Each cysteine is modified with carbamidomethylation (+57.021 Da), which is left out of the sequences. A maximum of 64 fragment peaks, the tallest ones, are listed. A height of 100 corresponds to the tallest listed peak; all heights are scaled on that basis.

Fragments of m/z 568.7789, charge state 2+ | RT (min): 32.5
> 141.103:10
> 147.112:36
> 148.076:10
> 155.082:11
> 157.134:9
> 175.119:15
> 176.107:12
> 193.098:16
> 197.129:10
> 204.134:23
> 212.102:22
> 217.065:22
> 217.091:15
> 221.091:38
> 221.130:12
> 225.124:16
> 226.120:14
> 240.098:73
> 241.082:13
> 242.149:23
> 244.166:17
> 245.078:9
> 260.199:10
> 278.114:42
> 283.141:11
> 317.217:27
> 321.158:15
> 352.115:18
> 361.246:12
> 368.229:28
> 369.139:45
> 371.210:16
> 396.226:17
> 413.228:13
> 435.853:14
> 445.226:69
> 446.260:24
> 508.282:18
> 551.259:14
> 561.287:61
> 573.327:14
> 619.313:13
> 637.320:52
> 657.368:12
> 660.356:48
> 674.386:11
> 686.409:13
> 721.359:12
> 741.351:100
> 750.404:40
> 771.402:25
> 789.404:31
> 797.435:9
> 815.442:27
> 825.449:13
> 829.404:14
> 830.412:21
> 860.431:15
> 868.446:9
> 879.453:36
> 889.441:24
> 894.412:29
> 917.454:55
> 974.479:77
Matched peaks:
ion	m/z
y(1)	147.11
b(2)-H2O	240.10
b(2)-NH3	241.08
y(2)	260.20
y(3)	361.25
b(3)-H2O	369.14
y(4)	508.28
y(5)-CH4SO	573.33
y(5)-H2O	619.31
y(5)	637.32
y(6)-CH4SO	686.41
y(6)	750.40
y(7)	879.45
Peptide call: EQELEM[Oxidation]TIK (0.99)
Mods: oxidation on M6 | Chemical formula: C47H81N11O19S | Explained intensity: 24% | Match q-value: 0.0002 | Species: Bos taurus
Likely co-fragmented peptide: YGGAEVDELGK (2+), giving y(2) 204.13, b(2) 221.09, b(3) 278.11, y(3) 317.22, y(4) 446.26, y(5) 561.29, y(6) 660.36, y(7) 789.40, y(10) 974.48

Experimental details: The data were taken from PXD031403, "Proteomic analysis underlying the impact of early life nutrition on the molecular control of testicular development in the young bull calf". The material is from Bos taurus. Sample conditions: material: testes parenchyma. Protein cleavage by trypsin. Measured on Q Exactive (HCD).